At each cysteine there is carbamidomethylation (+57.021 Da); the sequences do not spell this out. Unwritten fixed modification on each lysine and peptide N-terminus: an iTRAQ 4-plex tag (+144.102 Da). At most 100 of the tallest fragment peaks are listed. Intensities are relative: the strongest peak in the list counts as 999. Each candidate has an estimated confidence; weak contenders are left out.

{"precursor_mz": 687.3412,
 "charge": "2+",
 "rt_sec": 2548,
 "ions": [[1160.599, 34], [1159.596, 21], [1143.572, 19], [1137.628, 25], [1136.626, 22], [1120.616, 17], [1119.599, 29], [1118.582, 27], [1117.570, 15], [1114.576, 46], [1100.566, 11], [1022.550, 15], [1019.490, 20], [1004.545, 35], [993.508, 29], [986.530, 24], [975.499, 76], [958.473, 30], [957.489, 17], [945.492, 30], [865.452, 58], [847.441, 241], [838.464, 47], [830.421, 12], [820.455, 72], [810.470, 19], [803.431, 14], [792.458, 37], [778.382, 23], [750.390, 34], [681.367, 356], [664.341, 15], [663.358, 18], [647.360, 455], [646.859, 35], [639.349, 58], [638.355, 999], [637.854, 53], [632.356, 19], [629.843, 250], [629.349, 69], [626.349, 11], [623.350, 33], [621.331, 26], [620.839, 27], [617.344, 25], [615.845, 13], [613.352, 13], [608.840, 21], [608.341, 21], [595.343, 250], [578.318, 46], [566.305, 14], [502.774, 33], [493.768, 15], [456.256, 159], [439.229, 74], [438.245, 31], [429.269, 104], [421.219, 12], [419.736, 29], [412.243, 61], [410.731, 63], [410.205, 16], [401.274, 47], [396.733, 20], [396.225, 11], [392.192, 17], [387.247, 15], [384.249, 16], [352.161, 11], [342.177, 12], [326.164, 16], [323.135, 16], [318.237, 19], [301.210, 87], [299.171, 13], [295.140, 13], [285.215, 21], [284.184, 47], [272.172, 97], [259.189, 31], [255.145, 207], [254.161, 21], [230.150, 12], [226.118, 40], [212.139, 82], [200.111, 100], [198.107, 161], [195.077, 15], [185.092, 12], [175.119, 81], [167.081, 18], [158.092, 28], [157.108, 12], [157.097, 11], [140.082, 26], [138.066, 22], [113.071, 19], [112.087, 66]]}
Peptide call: RQPS[Phospho]PQPSPR (0.99)
Matched intensity: 57%
Stretches of unproven order: P3-S4, P5-Q6, P7-S8
Fragment matches: [(638.355, "precursor-H3PO4²⁺"), (681.367, "y6"), (595.343, "b4-H3PO4"), (847.441, "y8-H3PO4"), (255.145, "y2-NH3"), (456.256, "y4"), (429.269, "b2"), (272.172, "y2"), (301.210, "b1"), (175.119, "y1"), (975.499, "y9-H3PO4"), (439.229, "y4-NH3"), (820.455, "b6-H3PO4"), (112.087, "imm. R-NH3"), (410.731, "b6-H3PO4²⁺"), (412.243, "b2-NH3"), (401.274, "a2"), (226.118, "internal QP"), (1004.545, "b8-H3PO4"), (750.390, "y7-H3PO4"), (502.774, "b8-H3PO4²⁺"), (438.245, "y4-H2O"), (158.092, "y1-NH3"), (254.161, "y2-H2O"), (167.081, "internal PS-H2O"), (663.358, "y6-H2O"), (410.205, "internal PQPS"), (664.341, "y6-NH3"), (566.305, "y5-H2O"), (185.092, "internal PS"), (342.177, "y3-NH3"), (157.108, "y1-H2O"), (157.097, "internal PS-CO")]

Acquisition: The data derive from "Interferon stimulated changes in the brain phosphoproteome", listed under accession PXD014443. The origin of the sample is Mus musculus. Proteolytic enzyme: trypsin. MS used: Q Exactive.